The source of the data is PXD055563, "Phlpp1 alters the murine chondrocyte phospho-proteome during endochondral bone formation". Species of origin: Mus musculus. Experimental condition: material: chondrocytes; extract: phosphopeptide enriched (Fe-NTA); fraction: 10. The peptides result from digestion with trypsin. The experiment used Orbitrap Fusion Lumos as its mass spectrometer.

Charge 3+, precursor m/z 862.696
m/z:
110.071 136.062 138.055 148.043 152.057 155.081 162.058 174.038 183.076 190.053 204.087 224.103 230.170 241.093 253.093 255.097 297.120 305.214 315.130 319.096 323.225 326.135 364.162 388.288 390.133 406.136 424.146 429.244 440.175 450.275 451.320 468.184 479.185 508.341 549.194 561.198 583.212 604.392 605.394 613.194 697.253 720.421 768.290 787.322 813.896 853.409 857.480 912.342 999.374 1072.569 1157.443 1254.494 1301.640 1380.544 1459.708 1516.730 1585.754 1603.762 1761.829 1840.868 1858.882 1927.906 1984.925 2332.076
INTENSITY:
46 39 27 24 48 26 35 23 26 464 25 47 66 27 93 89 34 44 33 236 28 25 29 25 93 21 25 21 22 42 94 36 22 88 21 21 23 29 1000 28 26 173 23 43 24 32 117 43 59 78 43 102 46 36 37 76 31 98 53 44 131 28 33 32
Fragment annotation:
y1 451.320
y2 508.341
y3 605.394
y4 720.421
y5 857.480
y5(2+) 429.244
y7 1072.569
y9 1301.640
y11 1459.708
y12 1516.730
y13 1603.762
y15 1761.829
y16 1858.882
b1 190.053
b2 319.096
b3 390.133
b5 561.198
y13-18 1585.754
y16-18 1840.868
y17-98 1927.906
y18-98 1984.925
b2-64 255.097
b3-64 326.135
b4-64 440.175
a1 162.058
int. PG 155.081
int. HD 253.093
int. EAN-18 297.120
int. EAN 315.130
int. DSQH 468.184
immonium H 110.071
cleaved tag 305.214
Peptide call: [Acetyl]-M[Oxidation]EANGS[Phospho]PGTSGSANDSQHDPGK[TMTpro]
Match confidence: 95%
Mods: acetylation on the N-terminus, oxidation on M1, phosphorylation on S6 and a TMTpro tag on K22; Chemical formula: C93[13C]7H158N29[15N]2O45PS; Calculated monoisotopic mass: 2585.0662 Da; Matched intensity: 76%; Cleavages seen: 16 of 21; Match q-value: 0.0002; Observed mass: 2585.066 Da; Order not shown by the fragments: N4-G5, G8-T9, S12-A13, N14-D15, S16-Q17